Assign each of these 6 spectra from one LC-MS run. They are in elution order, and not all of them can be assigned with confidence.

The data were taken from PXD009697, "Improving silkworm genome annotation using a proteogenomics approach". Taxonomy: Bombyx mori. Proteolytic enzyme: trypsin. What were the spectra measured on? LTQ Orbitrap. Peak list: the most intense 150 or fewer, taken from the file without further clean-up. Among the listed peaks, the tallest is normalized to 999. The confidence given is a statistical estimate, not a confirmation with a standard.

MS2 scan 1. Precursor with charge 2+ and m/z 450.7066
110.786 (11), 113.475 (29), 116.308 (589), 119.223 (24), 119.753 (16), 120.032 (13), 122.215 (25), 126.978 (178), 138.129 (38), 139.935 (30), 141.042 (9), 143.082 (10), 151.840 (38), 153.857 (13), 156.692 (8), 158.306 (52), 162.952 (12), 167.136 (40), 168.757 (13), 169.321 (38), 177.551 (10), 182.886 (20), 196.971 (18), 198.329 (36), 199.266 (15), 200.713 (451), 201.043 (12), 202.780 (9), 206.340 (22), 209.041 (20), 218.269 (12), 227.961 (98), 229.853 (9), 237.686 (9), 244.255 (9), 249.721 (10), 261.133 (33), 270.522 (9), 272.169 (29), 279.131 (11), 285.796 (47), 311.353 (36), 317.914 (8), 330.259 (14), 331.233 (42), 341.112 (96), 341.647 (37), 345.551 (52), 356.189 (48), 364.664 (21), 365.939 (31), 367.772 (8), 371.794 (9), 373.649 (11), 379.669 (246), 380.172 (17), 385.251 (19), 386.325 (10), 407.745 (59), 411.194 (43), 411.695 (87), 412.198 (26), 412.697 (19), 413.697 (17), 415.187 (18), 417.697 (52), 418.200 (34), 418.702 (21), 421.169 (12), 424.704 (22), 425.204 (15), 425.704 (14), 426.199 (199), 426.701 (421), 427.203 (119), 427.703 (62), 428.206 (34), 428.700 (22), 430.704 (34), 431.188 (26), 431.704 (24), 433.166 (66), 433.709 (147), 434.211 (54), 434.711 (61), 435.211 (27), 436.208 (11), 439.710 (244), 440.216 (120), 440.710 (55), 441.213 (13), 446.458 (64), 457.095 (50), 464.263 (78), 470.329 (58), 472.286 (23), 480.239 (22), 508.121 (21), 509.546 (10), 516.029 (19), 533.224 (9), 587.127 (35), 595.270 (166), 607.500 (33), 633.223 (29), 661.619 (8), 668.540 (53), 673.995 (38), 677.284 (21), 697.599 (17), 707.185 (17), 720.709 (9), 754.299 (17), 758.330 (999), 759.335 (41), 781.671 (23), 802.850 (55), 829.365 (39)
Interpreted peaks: {"480.24": "y4", "595.27": "y5", "758.33": "y6", "379.67": "y6(2+)", "829.37": "y7", "415.19": "y7(2+)", "143.08": "b2", "421.17": "b4", "754.30": "b7", "380.17": "y6(2+) M+1", "759.34": "y6 M+1"}
Peptide: AAYDDFAK
Match probability: 0.50

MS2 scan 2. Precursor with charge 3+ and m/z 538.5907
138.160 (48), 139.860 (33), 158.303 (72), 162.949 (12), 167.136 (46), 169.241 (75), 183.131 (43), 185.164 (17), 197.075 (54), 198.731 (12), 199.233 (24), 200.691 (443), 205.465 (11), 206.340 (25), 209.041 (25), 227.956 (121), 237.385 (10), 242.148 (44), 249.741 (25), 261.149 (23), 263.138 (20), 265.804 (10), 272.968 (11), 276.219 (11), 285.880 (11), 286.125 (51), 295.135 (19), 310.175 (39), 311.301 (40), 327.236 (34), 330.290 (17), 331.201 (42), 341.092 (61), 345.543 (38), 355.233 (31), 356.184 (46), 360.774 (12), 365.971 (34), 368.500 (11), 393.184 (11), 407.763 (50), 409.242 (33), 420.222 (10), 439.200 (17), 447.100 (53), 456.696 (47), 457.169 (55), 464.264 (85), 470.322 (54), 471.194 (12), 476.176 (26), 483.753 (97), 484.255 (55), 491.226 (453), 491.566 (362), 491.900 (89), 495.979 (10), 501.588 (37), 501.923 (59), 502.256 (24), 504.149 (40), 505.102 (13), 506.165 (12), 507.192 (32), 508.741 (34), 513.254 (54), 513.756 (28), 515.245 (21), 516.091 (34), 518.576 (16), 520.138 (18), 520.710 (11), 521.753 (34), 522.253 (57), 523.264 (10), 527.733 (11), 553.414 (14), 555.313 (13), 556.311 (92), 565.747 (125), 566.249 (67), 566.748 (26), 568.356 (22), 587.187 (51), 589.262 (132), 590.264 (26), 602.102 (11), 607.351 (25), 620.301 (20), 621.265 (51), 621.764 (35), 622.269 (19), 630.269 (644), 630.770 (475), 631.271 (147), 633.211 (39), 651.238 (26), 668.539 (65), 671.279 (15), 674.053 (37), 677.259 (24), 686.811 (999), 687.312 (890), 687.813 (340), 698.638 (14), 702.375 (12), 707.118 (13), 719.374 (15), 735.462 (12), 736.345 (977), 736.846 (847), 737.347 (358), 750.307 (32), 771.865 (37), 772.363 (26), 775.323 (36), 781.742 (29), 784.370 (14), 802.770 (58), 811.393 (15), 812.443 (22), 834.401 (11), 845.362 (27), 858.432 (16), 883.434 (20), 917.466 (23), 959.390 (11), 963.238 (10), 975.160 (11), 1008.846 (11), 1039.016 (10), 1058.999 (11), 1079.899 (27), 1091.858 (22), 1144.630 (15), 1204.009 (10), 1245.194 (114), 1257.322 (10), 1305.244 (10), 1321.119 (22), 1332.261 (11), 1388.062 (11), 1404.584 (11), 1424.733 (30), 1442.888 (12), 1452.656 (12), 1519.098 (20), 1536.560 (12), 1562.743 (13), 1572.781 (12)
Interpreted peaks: {"589.26": "y5", "295.14": "y5(2+)", "775.32": "y7", "456.70": "y8(2+)", "565.75": "y10(2+)", "630.27": "y11(2+)", "686.81": "y12(2+)", "736.35": "y13(2+)", "771.87": "y14(2+)", "242.15": "b3", "355.23": "b4", "555.31": "b6", "702.38": "b7", "420.22": "b8(2+)", "513.25": "b10(2+)", "621.27": "y11-18(2+)", "327.24": "a4", "471.19": "internal FHAD", "513.76": "b10(2+) M+1", "566.25": "y10(2+) M+1", "566.75": "y10(2+) M+2", "590.26": "y5 M+1", "621.76": "y11-18(2+) M+1", "622.27": "y11-18(2+) M+2", "630.77": "y11(2+) M+1", "631.27": "y11(2+) M+2", "687.31": "y12(2+) M+1", "687.81": "y12(2+) M+2", "736.85": "y13(2+) M+1", "737.35": "y13(2+) M+2", "772.36": "y14(2+) M+1"}
Peptide: AAVLEAFHADPC[+58.0055]SPK
Match probability: 0.90

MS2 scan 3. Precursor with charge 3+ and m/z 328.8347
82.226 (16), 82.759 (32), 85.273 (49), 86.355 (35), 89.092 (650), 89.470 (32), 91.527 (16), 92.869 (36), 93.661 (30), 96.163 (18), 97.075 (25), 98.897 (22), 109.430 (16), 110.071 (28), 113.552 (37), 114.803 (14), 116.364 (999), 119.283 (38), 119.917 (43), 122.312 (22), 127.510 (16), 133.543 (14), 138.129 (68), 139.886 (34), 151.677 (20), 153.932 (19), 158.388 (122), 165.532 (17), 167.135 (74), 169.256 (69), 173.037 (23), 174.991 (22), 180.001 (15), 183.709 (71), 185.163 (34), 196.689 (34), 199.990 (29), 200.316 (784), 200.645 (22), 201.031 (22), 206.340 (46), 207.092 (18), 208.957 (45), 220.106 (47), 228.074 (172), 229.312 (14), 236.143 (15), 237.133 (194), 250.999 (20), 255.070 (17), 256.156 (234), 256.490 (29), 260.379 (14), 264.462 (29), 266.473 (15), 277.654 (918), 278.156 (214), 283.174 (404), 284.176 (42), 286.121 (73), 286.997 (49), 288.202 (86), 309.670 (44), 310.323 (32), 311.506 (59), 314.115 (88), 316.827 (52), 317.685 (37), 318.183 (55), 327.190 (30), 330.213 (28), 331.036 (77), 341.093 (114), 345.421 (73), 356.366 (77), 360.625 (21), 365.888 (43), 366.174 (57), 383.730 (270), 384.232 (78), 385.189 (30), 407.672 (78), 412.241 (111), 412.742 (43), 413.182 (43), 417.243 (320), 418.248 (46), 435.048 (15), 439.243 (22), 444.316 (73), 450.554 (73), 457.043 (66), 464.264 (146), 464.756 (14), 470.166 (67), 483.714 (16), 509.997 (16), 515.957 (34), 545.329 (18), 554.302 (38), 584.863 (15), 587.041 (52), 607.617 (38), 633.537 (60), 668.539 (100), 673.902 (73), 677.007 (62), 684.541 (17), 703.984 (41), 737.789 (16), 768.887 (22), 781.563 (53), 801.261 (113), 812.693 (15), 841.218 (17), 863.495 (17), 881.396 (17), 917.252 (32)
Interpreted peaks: {"288.20": "y2", "417.24": "y3", "554.30": "y4", "277.65": "y4(2+)", "327.19": "y5(2+)", "383.73": "y6(2+)", "256.16": "y6(3+)", "412.24": "y7(2+)", "318.18": "y5-18(2+)", "201.03": "b2-18", "314.12": "b3-18", "413.18": "b4-18", "366.17": "internal VHE", "110.07": "Imm-H", "256.49": "y6(3+) M+1", "278.16": "y4(2+) M+1", "384.23": "y6(2+) M+1", "412.74": "y7(2+) M+1", "418.25": "y3 M+1"}
Peptide: C[+58.0055]GLVHELR
Match probability: 0.90

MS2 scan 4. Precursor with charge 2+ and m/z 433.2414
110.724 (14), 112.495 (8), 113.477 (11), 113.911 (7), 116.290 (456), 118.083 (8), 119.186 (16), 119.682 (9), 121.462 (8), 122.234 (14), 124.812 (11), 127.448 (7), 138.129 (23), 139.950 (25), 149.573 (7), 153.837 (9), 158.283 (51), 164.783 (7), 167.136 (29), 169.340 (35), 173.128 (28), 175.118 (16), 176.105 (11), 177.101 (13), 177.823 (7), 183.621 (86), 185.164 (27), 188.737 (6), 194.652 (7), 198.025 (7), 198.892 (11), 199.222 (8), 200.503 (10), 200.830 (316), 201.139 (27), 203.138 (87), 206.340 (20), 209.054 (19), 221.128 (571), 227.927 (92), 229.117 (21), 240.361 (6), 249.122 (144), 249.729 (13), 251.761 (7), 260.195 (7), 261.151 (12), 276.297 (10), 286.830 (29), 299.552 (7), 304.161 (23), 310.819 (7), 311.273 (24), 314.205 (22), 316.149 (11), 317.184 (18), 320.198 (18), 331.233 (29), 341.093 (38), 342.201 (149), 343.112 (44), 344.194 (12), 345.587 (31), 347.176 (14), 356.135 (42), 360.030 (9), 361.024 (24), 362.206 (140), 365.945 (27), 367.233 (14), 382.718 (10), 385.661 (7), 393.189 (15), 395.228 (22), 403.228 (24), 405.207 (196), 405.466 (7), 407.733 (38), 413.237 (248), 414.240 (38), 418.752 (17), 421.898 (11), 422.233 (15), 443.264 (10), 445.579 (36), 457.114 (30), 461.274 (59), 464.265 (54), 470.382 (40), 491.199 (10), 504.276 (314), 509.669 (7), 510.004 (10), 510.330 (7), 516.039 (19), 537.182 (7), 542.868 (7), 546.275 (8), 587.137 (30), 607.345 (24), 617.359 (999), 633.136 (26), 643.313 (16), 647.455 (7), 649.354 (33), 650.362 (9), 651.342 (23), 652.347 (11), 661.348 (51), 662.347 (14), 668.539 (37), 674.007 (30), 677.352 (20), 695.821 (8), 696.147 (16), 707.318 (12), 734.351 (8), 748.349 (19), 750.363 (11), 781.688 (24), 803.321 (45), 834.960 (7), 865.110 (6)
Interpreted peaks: {"175.12": "y1", "304.16": "y2", "405.21": "y3", "504.28": "y4", "617.36": "y5", "382.72": "y6(2+)", "249.12": "b2", "362.21": "b3", "461.27": "b4", "344.19": "b3-18", "443.26": "b4-18", "221.13": "a2", "314.21": "internal LVT"}
Peptide: TFLVTER
Match probability: 0.55

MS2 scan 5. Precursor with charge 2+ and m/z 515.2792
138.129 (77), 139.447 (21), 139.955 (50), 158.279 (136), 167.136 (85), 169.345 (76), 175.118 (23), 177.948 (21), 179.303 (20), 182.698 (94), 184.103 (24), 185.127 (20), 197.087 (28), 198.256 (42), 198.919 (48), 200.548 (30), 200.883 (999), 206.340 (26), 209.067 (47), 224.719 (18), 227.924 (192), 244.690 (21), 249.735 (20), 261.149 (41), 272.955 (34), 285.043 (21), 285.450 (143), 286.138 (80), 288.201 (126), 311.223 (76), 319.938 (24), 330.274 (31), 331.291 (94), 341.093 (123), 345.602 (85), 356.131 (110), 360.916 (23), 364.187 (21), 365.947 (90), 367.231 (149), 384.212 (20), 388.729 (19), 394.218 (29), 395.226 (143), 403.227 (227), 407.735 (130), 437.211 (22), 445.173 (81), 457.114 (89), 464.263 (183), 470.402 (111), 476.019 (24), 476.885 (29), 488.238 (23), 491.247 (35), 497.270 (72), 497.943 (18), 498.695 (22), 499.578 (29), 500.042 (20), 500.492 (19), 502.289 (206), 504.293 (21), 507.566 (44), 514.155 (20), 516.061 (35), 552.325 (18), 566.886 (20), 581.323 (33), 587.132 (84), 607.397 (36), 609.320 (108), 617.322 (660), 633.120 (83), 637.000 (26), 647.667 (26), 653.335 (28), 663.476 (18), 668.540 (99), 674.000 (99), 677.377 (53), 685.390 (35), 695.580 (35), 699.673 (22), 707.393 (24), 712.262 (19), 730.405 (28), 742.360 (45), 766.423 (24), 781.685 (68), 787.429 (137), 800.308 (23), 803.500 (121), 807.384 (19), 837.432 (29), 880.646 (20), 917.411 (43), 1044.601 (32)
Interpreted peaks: {"175.12": "y1", "288.20": "y2", "403.23": "y3", "617.32": "y5", "730.41": "y6", "787.43": "y7", "394.22": "y7(2+)", "742.36": "b7", "395.23": "b4-18", "609.32": "b6-18", "837.43": "b8-18", "286.14": "internal GLD"}
Peptide: ELGLDVDLR
Match probability: 0.95
Elemental formula: C44H76N12O16 | Backbone bonds with an ion: 6 of 8 | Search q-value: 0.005

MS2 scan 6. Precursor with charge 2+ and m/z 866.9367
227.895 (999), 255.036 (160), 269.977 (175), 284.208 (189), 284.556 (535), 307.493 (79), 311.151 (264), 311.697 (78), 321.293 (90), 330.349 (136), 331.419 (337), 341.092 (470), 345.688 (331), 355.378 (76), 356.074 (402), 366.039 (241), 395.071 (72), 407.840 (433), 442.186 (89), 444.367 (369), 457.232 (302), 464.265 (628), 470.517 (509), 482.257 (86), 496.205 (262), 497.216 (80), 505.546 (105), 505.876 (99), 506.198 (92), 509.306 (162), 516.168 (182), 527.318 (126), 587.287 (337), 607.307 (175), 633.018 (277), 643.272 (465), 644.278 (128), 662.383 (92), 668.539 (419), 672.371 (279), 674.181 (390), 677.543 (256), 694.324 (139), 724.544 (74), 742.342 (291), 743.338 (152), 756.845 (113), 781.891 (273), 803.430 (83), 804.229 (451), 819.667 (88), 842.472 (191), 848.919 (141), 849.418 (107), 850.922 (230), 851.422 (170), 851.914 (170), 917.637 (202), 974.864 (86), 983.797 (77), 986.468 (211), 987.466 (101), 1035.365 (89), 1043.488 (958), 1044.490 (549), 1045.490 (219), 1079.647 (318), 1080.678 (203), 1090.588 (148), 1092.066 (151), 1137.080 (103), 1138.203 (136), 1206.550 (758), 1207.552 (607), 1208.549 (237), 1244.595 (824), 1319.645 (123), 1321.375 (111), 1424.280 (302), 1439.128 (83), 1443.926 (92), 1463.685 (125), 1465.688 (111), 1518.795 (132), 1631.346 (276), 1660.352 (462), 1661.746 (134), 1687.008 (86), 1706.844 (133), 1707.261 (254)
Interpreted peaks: {"496.21": "y4", "643.27": "y5", "742.34": "y6", "986.47": "y8", "1043.49": "y9", "1206.55": "y10", "1319.65": "y11", "1463.69": "y13", "527.32": "b6", "1090.59": "b11", "509.31": "b6-18", "672.37": "b7-18", "842.47": "b9-18", "644.28": "y5 M+1", "987.47": "y8 M+1", "1044.49": "y9 M+1", "1045.49": "y9 M+2", "1207.55": "y10 M+1", "1208.55": "y10 M+2"}
Peptide: IGVGSLYGLMVFC[+58.0055]TSK
Match probability: 0.90